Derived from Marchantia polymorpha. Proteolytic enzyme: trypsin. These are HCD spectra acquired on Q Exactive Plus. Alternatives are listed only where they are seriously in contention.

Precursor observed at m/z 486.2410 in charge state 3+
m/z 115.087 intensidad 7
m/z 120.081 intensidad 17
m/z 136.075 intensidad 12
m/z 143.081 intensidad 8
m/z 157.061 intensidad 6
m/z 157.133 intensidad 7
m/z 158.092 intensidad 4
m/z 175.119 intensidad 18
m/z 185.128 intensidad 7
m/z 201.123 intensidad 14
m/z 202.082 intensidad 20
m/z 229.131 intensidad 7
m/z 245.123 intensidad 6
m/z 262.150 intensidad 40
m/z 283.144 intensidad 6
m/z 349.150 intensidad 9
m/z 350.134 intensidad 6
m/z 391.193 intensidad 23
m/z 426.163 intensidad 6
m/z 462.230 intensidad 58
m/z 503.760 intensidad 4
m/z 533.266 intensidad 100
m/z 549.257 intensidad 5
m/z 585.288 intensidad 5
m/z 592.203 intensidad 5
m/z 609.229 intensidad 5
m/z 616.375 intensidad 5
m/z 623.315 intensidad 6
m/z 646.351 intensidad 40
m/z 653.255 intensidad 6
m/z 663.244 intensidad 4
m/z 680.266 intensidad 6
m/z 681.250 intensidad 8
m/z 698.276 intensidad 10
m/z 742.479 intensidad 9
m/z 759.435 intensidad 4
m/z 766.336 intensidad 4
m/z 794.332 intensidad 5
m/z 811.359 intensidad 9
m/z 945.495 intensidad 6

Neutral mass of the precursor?
Using (m/z − 1.00728) × 3, the mass is 1455.701 Da.

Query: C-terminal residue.
Arginine (R)

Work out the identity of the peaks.
  175.119 y1 +R
  262.150 y2 +S
  391.193 y3 +E
  462.230 y4 +A
  533.266 y5 +A
  646.351 y6 +L
  759.435 y7 +L
  945.495 y9 +DA
  202.082 b2 +SN
  349.150 b3 +F
  698.276 b6 +YDA
  811.359 b7 +L
  158.092 y1-17
  245.123 y2-17
  609.229 b5-18
  680.266 b6-18
  681.250 b6-17
  794.332 b7-17
  115.087 internal AA-28
  143.081 internal AA
  157.133 internal AL-28
  185.128 internal AL
  350.134 internal YDA
  426.163 internal FYD
  120.081 Imm-F
  136.075 Imm-Y

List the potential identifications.
SNFYDALLAAESR (0.99)

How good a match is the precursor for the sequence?
Expected m/z 486.2404; deviation +1.2 ppm.

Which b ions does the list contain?
b2, b3, b6 and b7.

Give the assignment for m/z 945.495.
The ion observed at m/z 945.495 is y9. It represents the last 9 residues (DALLAAESR), charge 1+.